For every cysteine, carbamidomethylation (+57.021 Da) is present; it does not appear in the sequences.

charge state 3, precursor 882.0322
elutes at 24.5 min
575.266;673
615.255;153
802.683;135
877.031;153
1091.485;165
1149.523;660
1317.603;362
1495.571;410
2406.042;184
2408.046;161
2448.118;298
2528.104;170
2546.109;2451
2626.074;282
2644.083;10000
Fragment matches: y11 = 1149.523, y11²⁺ = 575.266, y13 +PA = 1317.603, y22 = 2406.042, y22³⁺ = 802.683, b13 = 1495.571, b11-H3PO4²⁺ = 615.255, parent = 2644.083
ID: AS(+79.97)PEPQRENAS(+79.97)PAPGTTAEEAMSR
Conf.: uncertain, 60%
Could also be: something unlisted, uncertain, 40%

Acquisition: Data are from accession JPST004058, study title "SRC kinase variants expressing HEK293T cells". Source species: Homo sapiens. Conditions of this sample: strain: HEK293T; material: cell lysate; extract: TiO2 phosphopeptide enrichment. The digestion used trypsin.